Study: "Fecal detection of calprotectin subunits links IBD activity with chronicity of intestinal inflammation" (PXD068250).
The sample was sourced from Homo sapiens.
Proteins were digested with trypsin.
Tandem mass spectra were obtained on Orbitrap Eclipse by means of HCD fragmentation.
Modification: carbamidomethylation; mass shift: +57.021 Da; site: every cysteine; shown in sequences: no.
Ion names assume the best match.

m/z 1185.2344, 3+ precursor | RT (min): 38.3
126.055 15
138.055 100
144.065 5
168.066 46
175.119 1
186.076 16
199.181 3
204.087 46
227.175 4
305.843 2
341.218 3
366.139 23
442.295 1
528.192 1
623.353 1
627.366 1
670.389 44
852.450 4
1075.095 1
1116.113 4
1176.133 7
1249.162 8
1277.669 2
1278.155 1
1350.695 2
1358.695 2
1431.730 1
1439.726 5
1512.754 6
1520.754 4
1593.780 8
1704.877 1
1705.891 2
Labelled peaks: none made
Peptide call: no confident match
Precursor neutral mass: 3552.681 Da